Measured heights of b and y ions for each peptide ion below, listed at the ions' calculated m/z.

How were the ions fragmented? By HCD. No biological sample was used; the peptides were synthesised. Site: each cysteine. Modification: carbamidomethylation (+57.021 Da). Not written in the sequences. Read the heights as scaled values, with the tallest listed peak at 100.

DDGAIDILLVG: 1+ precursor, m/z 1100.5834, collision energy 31
359.120		34 b4
472.204		63 b5
587.231		77 b6
700.315		100 b7
813.399		66 b8
926.483		18 b9

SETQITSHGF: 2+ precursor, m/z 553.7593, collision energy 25
166.086		46 y1
217.082		87 b2
223.108		4 y2
318.130		25 b3
360.167		19 y3
445.722		63 y8++
446.188		15 b4
447.199		29 y4
548.246		100 y5
559.272		15 b5
661.330		95 y6
789.389		45 y7
890.437		100 y8

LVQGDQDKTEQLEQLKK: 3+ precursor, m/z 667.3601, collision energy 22
147.113		6 y1
213.160		40 b2
341.218		16 b3
443.771		2 y7++
557.772		4 b10++
621.802		4 b11++
622.864		4 y10++
645.393		4 y5
680.378		2 y11++
744.407		6 y12++
758.477		4 y6
801.920		6 y13++
830.431		66 y14++
863.436		2 b15++
894.460		100 y15++
943.995		8 y16++

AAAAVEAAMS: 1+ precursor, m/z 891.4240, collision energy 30
143.081		7 b2
214.119		41 b3
237.090		9 y2
285.156		96 b4
384.224		43 b5
513.267		82 b6
584.304		100 b7
655.341		47 b8

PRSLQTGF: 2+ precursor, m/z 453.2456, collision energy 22
166.086		89 y1
223.108		60 y2
254.161		9 b2
291.672		10 b5++
324.155		49 y3
342.195		13 b6++
370.706		37 b7++
452.214		7 y4
454.277		16 b4
582.336		100 b5
683.383		74 b6
740.405		77 b7

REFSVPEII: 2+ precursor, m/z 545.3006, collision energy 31
132.102		10 y1
245.186		10 y2
310.164		1 b5++
358.690		2 b6++
433.219		1 b3
471.281		6 y4
520.251		5 b4
619.320		46 b5
845.415		100 b7
958.499		13 b8

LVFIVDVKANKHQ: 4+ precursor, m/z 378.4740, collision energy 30
147.076		44 y1
213.160		75 b2
263.640		1 y4++
275.496		9 y7+++
284.135		64 y2
299.159		3 y5++
360.228		45 b3
363.206		62 y6++
412.230		11 y3
412.741		81 y7++
470.254		68 y8++
473.312		3 b4
519.788		100 y9++
526.273		18 y4
576.330		33 y10++
597.310		67 y5
649.864		9 y11++
725.405		34 y6
824.474		10 y7
939.501		14 y8
1038.569		4 y9

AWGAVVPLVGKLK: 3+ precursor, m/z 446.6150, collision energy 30
147.113		5 y1
258.124		25 b2
260.197		4 y2
272.694		1 y5++
315.145		10 b3
377.763		39 y7++
386.182		7 b4
388.292		2 y3
427.297		9 y8++
445.313		19 y4
485.251		10 b5
540.861		5 y11++
544.382		30 y5
584.319		7 b6
657.466		13 y6
754.519		100 y7
853.587		11 y8
952.655		2 y9

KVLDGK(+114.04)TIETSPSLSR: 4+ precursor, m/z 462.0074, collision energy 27
175.119		4 y1
228.171		4 b2
262.151		16 y2
280.164		93 y5++
323.680		4 y6++
341.255		7 b3
375.235		29 y3
378.224		4 b6++
428.748		4 b7++
456.282		13 b4
461.921		3 b12+++
462.267		100 y4
485.290		3 b8++
513.303		4 b5
549.811		7 b9++
559.320		92 y5
600.335		9 b10++
643.851		6 b11++
646.352		7 y6
747.400		6 y7
755.441		5 b6
856.489		5 b7
876.442		2 y8
969.573		5 b8
1098.615		1 b9

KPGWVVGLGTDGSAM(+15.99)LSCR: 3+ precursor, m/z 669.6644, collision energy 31
175.119		30 y1
226.155		15 b2
283.176		5 b3
335.150		25 y2
341.654		17 y5++
377.173		12 y6++
422.182		100 y3
449.199		5 y8++
469.256		15 b4
498.287		3 b10++
535.266		93 y4
555.801		12 b11++
568.324		23 b5
584.311		5 b12++
663.346		3 b14++
667.393		28 b6
682.301		68 y5
724.414		40 b7
753.338		45 y6
837.498		37 b8
840.370		18 y7
891.419		7 y17++
894.520		25 b9
897.392		38 y8
995.567		10 b10
1012.419		25 y9
1110.594		12 b11
1113.466		5 y10
1167.616		8 b12
1254.648		5 b13